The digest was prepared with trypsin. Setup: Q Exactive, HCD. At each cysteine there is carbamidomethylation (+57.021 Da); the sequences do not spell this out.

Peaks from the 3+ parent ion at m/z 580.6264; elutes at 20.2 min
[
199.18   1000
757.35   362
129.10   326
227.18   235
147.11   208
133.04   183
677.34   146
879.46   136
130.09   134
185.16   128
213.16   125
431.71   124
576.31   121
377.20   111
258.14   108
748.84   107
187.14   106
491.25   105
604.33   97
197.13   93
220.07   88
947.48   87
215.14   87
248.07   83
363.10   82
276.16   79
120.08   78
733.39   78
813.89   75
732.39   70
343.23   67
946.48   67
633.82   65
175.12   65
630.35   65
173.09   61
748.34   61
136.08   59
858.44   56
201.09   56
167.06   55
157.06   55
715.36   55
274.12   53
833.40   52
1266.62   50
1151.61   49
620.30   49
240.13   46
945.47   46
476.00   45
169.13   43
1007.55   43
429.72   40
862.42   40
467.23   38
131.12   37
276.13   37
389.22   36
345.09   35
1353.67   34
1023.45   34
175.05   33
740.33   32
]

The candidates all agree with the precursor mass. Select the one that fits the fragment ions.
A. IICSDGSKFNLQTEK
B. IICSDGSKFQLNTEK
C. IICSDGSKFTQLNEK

Best fit: B
A count of matched b and y ions gives 15 for A, 17 for B and 14 for C.

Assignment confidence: 0.99
Peaks accounted for: 120.08 -> immonium F | 129.10 -> y1-H2O | 130.09 -> y1-NH3 | 133.04 -> immonium C(cam) | 147.11 -> y1 | 199.18 -> a2 | 220.07 -> internal CS-CO | 227.18 -> b2 | 248.07 -> internal CS | 258.14 -> y2-H2O | 274.12 -> internal IC | 276.13 -> internal FQ | 276.16 -> y2 | 345.09 -> internal CSD-H2O | 363.10 -> internal CSD | 377.20 -> y3 | 389.22 -> internal FQL | 491.25 -> y4 | 576.31 -> y10 2+ | 604.33 -> y5 | 633.82 -> y11 2+ | 677.34 -> y12 2+ | 715.36 -> y6-NH3 | 732.39 -> y6 | 748.34 -> y13-H2O 2+ | 748.84 -> y13-NH3 2+ | 757.35 -> y13 2+ | 813.89 -> y14 2+ | 879.46 -> y7 | 1007.55 -> y8 | 1151.61 -> y10 | 1266.62 -> y11 | 1353.67 -> y12